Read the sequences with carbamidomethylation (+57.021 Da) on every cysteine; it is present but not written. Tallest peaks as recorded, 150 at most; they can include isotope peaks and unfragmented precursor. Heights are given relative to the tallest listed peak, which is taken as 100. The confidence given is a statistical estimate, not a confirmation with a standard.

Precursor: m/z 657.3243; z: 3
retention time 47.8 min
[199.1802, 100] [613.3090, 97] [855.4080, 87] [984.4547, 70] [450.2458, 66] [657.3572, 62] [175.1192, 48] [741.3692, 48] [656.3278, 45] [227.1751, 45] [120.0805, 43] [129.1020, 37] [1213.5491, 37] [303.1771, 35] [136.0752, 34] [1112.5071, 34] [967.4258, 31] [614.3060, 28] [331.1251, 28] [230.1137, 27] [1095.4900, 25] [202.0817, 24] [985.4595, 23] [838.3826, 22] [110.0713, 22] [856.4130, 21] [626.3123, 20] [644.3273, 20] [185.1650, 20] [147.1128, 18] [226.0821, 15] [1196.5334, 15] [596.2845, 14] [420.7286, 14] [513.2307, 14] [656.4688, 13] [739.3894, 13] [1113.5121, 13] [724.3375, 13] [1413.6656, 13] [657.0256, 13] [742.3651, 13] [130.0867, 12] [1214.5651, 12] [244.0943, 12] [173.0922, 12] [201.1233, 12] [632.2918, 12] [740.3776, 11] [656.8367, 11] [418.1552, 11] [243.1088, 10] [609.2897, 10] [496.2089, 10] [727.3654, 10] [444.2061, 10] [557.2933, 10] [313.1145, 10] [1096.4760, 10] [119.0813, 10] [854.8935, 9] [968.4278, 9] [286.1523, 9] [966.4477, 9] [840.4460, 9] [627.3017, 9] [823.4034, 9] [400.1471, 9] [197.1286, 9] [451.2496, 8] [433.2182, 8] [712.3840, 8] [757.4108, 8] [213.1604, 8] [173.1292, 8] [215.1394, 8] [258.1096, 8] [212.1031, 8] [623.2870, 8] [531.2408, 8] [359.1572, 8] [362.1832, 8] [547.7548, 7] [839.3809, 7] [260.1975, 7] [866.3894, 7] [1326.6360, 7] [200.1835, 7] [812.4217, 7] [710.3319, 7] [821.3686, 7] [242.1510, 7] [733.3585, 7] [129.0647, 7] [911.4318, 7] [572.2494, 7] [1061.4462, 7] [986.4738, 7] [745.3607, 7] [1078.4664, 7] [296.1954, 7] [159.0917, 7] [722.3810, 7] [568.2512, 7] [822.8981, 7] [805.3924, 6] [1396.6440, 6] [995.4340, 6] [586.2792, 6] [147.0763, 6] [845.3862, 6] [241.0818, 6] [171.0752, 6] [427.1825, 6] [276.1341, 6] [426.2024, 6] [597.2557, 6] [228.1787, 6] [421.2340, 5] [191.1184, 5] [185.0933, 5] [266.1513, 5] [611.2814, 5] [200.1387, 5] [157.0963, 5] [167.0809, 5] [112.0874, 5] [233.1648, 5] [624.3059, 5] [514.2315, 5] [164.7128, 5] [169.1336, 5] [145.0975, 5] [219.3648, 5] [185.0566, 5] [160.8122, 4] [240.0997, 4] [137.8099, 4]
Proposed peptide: ILSNESLTQENQYFQR (99%)
Chemical formula: C85H132N24O30
Monoisotopic mass: 1968.9541 Da
Matched intensity: 64%
Backbone bonds with an ion: 12 of 15
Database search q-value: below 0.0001
Organism: Mus musculus
Observed mass: 1968.951 Da
Residues whose order the peaks leave open: S3-E5
Fragment annotation:
ion	m/z
a2	199.18
y4	613.31
y6	855.41
y7	984.45
y3	450.25
y1	175.12
y5	741.37
b2	227.18
immonium F	120.08
y9	1213.55
y2	303.18
immonium Y	136.08
y8	1112.51
y7-NH3	967.43
internal SNE	331.13
internal TQ	230.11
y8-NH3	1095.49
internal SN	202.08
y7 13C	985.46
y6-NH3	838.38
y6 13C	856.41
b6-H2O	626.31
b6	644.33
internal NE-H2O	226.08
y9-NH3	1196.53
y4-NH3	596.28
b7-H2O	739.39
y8 13C	1113.51
y5-NH3	724.34
y11	1413.67
internal NE	244.09
internal LS	201.12
b7-NH3	740.38
internal SNES	418.16
internal NQ	243.11
internal LSNE	444.21
b5	557.29
internal SNE-H2O	313.11
y7-NH3 13C	968.43
y2-NH3	286.15
y7-H2O	966.45
b8-H2O	840.45
b6-NH3	627.30
internal LT-H2O	197.13
y3 13C	451.25
y3-NH3	433.22
b7	757.41
internal LS-CO	173.13
internal LT	215.14
internal QE	258.11
internal TQ-H2O	212.10
internal TQE	359.16
y8-H2O^2	547.75
y6-NH3 13C	839.38
y10	1326.64
a2 13C	200.18
b3-H2O	296.20
y11-NH3	1396.64
internal FQ	276.13
b2 13C	228.18
immonium R-NH3	112.09
internal QE-H2O	240.10

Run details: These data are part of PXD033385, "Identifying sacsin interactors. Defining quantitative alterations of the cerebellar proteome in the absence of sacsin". The study covers Homo sapiens and Mus musculus. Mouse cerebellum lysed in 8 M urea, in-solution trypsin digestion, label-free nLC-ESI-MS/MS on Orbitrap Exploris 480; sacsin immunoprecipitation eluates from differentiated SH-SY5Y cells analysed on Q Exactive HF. Conditions of this sample: strain: C57BL/6; material: cerebellum; genotype: wild type; extract: whole tissue lysate (8 M urea); method: Orbitrap Exploris 480. The proteins underwent trypsin digestion. The method of fragmentation was HCD.